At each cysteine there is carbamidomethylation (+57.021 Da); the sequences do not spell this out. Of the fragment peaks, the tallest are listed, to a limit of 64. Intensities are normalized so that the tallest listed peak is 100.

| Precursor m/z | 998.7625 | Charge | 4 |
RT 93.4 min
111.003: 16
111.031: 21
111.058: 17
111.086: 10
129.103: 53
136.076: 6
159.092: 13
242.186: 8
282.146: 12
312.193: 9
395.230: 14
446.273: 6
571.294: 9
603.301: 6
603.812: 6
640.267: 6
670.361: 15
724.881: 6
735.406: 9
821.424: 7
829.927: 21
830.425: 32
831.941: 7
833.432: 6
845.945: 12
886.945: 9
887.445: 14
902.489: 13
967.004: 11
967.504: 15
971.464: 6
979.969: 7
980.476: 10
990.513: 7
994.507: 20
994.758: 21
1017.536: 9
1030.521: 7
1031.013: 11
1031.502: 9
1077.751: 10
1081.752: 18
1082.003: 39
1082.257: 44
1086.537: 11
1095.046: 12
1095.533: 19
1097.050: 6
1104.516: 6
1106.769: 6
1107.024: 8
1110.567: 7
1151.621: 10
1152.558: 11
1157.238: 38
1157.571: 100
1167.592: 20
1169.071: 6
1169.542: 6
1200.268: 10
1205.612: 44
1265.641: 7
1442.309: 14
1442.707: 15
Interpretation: LN[-17.0265]ALKPDNRIESEGGLIETWNPNNKPFQCAGVALSR
ID confidence: 35%
Neutral mass: 3991.021 Da
Assignments: 159.09: W immonium; 282.15: b3; 395.23: b4; 446.27: y4; 603.30: y11^2; 735.41: b7; 821.42: y15-17^2; 829.93: y15^2; 830.43: y15^2 13C; 833.43: y8; 845.95: b16^2; 886.95: y16^2; 887.45: y16^2 13C; 902.49: b17^2; 967.00: b18^2; 967.50: b18^2 13C; 971.46: y17-17^2; 979.97: y17^2; 980.48: y17^2 13C; 994.51: precursor-17^4; 994.76: precursor-17^4 13C; 1017.54: b19^2; 1030.52: y18^2; 1086.54: y29^3; 1095.05: y19^2; 1110.57: b20^2; 1157.24: y31^3; 1157.57: y31^3 13C; 1167.59: b21^2; 1205.61: y11; 1442.71: b26^2

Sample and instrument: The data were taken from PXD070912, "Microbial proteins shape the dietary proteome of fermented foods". Sample conditions: material: tempeh; extract: SDS lysate, S-Trap tryptic peptides. Digestion: trypsin. The instrument in this experiment was Orbitrap Exploris 480; ions were fragmented by HCD.